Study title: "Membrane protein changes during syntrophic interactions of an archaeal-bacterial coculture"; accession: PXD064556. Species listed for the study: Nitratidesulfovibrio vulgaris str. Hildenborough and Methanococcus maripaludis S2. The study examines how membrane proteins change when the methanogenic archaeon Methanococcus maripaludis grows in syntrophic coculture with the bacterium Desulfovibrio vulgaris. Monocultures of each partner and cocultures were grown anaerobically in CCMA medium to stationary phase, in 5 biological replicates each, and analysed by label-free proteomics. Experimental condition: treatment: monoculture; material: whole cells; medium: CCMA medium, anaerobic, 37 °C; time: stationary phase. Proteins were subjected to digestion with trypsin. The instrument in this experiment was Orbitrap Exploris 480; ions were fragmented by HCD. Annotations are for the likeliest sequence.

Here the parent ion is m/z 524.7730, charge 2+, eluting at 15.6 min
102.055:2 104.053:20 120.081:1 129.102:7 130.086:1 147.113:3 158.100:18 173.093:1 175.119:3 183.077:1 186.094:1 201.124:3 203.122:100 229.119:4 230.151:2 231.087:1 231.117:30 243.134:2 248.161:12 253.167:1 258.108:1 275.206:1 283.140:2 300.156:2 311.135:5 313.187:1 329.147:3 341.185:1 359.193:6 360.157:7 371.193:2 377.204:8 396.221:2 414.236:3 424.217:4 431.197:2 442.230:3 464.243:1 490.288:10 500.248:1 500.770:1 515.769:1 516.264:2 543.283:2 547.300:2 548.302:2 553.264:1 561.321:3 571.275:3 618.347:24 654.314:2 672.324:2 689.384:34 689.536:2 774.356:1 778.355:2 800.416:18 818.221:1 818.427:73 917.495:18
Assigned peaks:
147.113 → y1 +K
248.161 → y2 +T
377.204 → y3 +E
490.288 → y4 +L
561.321 → y5 +A
618.347 → y6 +G
689.384 → y7 +A
818.427 → y8 +E
917.495 → y9 +V
231.117 → b2 +MV
360.157 → b3 +E
431.197 → b4 +A
129.102 → y1-H2O
130.086 → y1-NH3
230.151 → y2-H2O
359.193 → y3-H2O
800.416 → y8-H2O
203.122 → a2
515.769 → p-H2O^2+
516.264 → p-NH3^2+
201.124 → int VE-CO
229.119 → int VE
243.134 → int LE
258.108 → int EAG
300.156 → int VEA
313.187 → int AGAL
329.147 → int EAGA
371.193 → int GALE
102.055 → E immonium
104.053 → M immonium
ID: MVEAGALETK (prob. 0.50) or MVEAGAIETK (prob. 0.50)
Precursor neutral mass: 1047.531 Da